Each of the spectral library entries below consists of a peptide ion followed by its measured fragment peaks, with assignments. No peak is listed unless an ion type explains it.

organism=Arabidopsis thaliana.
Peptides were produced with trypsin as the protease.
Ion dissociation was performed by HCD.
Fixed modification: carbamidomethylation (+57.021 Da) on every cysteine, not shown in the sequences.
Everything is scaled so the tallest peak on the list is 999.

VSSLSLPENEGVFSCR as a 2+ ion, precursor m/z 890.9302
mz:175.119 ab:68 <y1>
mz:187.105 ab:35 <b2>
mz:256.128 ab:97 <b3-H2O>
mz:314.209 ab:34 <int(LSL)>
mz:422.182 ab:43 <y3>
mz:470.188 ab:38 <int(PENE)>
mz:569.248 ab:37 <y4>
mz:597.766 ab:43 <y10^2>
mz:725.335 ab:111 <y6>
mz:968.435 ab:77 <y8>
mz:1097.471 ab:47 <y9>
mz:1194.521 ab:999 <y10>
mz:1307.613 ab:66 <y11>
mz:1308.612 ab:77 <y11 13C>
mz:1394.646 ab:118 <y12>
How sure: 99%

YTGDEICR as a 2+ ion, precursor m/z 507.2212
mz:102.054 ab:43 <imm. E>
mz:129.112 ab:32 <imm. R>
mz:133.043 ab:31 <imm. C(cam)>
mz:136.075 ab:999 <imm. Y>
mz:175.118 ab:179 <y1>
mz:237.123 ab:315 <a2>
mz:247.106 ab:27 <b2-H2O>
mz:265.118 ab:54 <b2>
mz:302.100 ab:65 <int(GDE)>
mz:318.123 ab:150 <y2-NH3>
mz:335.150 ab:91 <y2>
mz:431.207 ab:32 <y3-NH3>
mz:448.230 ab:176 <y3>
mz:559.266 ab:49 <y4-H2O>
mz:577.276 ab:322 <y4>
mz:692.304 ab:127 <y5>
mz:749.324 ab:793 <y6>
mz:832.360 ab:42 <y7-H2O>
mz:850.371 ab:448 <y7>
How sure: 99%

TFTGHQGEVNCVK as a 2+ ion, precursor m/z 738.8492
mz:129.102 ab:495 <y1-H2O>
mz:130.086 ab:337 <y1-NH3>
mz:133.042 ab:216 <imm. C(cam)>
mz:147.113 ab:462 <y1>
mz:221.128 ab:999 <a2>
mz:249.123 ab:366 <b2>
mz:406.212 ab:260 <y3>
mz:520.253 ab:356 <y4>
mz:535.755 ab:321 <y9^2>
mz:614.790 ab:288 <y11^2>
mz:619.327 ab:349 <y5>
mz:672.305 ab:332 <b6>
mz:805.384 ab:888 <y7>
mz:858.382 ab:377 <b8>
mz:916.429 ab:252 <y8-NH3>
mz:933.446 ab:456 <y8>
mz:957.448 ab:290 <b9>
mz:1071.482 ab:388 <b10>
mz:1127.533 ab:253 <y10>
How sure: 99%

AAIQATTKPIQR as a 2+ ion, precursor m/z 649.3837
mz:175.119 ab:107 <y1>
mz:242.150 ab:194 <int(IQ)>
mz:256.165 ab:175 <b3>
mz:512.799 ab:148 <y9-H2O^2>
mz:513.310 ab:654 <y4>
mz:521.800 ab:129 <y9^2>
mz:578.352 ab:140 <y10^2>
mz:641.414 ab:102 <y5>
mz:742.456 ab:353 <y6>
mz:843.503 ab:742 <y7>
mz:897.525 ab:101 <y8-NH3>
mz:914.542 ab:999 <y8>
mz:1025.577 ab:170 <y9-NH3>
mz:1042.598 ab:597 <y9>
How sure: 99%